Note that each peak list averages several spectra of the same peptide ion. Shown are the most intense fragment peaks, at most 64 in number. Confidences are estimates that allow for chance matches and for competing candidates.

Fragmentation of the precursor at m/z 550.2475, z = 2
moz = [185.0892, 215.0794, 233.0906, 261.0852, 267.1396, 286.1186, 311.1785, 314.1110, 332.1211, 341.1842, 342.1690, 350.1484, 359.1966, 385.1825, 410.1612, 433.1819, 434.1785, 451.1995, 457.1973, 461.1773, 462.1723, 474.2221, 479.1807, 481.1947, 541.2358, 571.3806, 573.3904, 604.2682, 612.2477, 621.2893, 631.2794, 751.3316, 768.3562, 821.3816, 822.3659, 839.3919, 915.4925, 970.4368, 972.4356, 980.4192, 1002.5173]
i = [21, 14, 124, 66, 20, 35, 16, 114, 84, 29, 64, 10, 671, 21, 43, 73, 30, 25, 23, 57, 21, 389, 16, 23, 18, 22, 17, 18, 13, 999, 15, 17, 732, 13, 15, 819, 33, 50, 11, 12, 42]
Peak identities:
mz,ion
359.1966,y3
474.2221,y4
621.2893,y5
768.3562,y6
839.3919,y7
970.4368,y8
261.0852,b2
332.1211,b3
479.1807,b4
341.1842,y3-H2O
342.1690,y3-NH3
457.1973,y4-NH3
604.2682,y5-NH3
751.3316,y6-NH3
821.3816,y7-H2O
822.3659,y7-NH3
314.1110,b3-H2O
461.1773,b4-H2O
233.0906,a2
451.1995,a4
541.2358,p-H2O++
185.0892,int. PS
350.1484,int. MAF
410.1612,int. FFD
481.1947,int. AFFD
462.1723,b4-H2O 13C
Rank 1: EMAFFDPSR - 0.99
Mods: none; Elemental formula: C49H70N12O15S; Calculated monoisotopic mass: 1098.4804 Da

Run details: Material from Zea mays was analysed. Fragment ions were generated by CID.